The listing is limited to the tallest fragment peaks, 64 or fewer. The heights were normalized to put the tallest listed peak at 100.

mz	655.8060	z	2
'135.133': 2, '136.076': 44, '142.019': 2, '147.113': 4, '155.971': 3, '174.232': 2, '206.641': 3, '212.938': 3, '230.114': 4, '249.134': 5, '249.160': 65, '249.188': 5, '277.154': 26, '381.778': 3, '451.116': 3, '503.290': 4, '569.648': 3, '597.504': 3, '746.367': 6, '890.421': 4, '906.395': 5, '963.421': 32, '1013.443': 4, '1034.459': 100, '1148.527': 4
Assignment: YLAGC(cam)NENELK (0.99)
Theoretical neutral mass: 1309.5973 Da
Explained intensity: 83%
Backbone bonds with an ion: 5 of 10
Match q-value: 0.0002
Precursor neutral mass: 1309.597 Da
Residues whose order the peaks leave open: Y1-L2, N6-L10
Identified fragments:
'135.133': 2 ?, '136.076': 44 imm. Y, '142.019': 2 ?, '147.113': 4 y(1), '155.971': 3 ?, '174.232': 2 ?, '206.641': 3 ?, '212.938': 3 ?, '230.114': 4 ?, '249.134': 5 ?, '249.160': 65 a(2), '249.188': 5 ?, '277.154': 26 b(2), '381.778': 3 ?, '451.116': 3 ?, '503.290': 4 ?, '569.648': 3 ?, '597.504': 3 ?, '746.367': 6 y(6), '890.421': 4 ?, '906.395': 5 y(7), '963.421': 32 y(8), '1013.443': 4 ?, '1034.459': 100 y(9), '1148.527': 4 ?

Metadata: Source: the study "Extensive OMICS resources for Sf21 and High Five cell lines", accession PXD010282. The study covers Spodoptera frugiperda and Trichoplusia ni. Enzymatic digestion was performed using trypsin. Fragment m/z values are singly charged equivalents where a charge could be assigned, and as recorded otherwise.